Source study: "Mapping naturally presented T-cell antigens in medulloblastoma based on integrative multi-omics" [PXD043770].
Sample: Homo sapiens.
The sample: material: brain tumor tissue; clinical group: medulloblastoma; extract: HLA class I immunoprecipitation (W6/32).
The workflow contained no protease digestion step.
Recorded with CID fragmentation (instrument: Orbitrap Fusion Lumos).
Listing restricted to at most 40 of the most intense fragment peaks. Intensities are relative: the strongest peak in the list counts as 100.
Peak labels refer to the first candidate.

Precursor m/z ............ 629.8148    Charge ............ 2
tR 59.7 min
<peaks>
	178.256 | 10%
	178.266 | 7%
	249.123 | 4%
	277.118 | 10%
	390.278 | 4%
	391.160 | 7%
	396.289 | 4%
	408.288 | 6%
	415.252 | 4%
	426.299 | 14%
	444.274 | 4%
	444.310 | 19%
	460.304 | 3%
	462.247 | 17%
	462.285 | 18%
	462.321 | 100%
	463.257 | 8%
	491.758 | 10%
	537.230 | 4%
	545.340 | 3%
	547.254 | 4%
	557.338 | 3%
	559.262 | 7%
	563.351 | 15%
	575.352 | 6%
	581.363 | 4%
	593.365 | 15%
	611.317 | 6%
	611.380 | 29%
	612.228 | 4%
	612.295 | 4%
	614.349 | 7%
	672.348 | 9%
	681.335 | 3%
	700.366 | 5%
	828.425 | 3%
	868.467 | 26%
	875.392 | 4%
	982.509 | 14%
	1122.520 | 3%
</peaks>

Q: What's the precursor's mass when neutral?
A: Result 1257.615 Da; calc: (m/z − 1.00728) × 2.

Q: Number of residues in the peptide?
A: The peptide has 10 residues.

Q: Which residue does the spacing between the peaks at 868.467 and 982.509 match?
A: Subtraction gives 114.042, which matches the residue mass of asparagine (N) (114.043).

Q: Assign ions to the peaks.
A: 559.262 = y(4), 672.348 = y(5), 868.467 = y(7), 982.509 = y(8), 491.758 = y(8) 2+, 277.118 = b(2), 391.160 = b(3), 700.366 = b(6), 828.425 = b(7), 249.123 = a(2)

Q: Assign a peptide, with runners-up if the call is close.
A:
  FENPVLQQHF	almost certain, 99%